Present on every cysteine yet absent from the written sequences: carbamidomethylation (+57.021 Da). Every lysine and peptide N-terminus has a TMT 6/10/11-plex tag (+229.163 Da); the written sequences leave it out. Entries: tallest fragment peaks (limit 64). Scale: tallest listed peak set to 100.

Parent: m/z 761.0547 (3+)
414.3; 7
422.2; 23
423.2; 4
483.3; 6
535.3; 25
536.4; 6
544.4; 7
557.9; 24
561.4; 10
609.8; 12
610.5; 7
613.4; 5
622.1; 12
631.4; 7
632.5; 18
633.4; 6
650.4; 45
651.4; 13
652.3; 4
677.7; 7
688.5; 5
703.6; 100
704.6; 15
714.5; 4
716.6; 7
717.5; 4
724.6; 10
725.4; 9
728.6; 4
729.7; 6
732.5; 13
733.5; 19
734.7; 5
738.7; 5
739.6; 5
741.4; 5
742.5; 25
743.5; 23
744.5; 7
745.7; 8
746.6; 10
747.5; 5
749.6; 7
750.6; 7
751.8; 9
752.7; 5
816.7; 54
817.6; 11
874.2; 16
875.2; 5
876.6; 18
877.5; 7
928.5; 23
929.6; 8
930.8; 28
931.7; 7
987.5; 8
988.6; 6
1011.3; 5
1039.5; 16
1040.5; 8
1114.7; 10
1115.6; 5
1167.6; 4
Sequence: NLSSEPAWQYLLDICSR (confidence 0.99)
PTMs: only the fixed ones
Calculated mass: 2280.1412 Da
Error: +0.5 ppm
Intensity explained: 62%
Cleavages seen: 9 of 16
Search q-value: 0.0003
Order not shown by the fragments: N1-S3, E5-A7, C15-R17
Peak identities: b10^2+ = 703.6, b12^2+ = 816.7, y5 = 650.4, b14^2+ = 930.8, b5-H2O = 742.5, y4 = 535.3, b8^2+ = 557.9, y3 = 422.2, b7 = 928.5, y7 = 876.6, y8 = 1039.5, b13^2+ = 874.2, a5 = 732.5, y5 isotope = 651.4, b9^2+ = 622.1, b8 = 1114.7, b7 isotope = 929.6, y8 isotope = 1040.5, y7 isotope = 877.5, b3 = 544.4, b4 = 631.4, y4 isotope = 536.4, b8 isotope = 1115.6, y3 isotope = 423.2, y9 = 1167.6

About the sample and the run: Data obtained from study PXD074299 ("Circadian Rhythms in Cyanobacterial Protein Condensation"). The analysed material came from Synechococcus elongatus PCC 7942 = FACHB-805. Sample details: strain: PCC 7942; time: dawn; extract: insoluble pellet fraction. The digest was prepared with trypsin. Mass spectrometer Orbitrap Fusion Lumos, fragmentation CID. Fragment masses are of low resolution, good to about 0.5 m/z.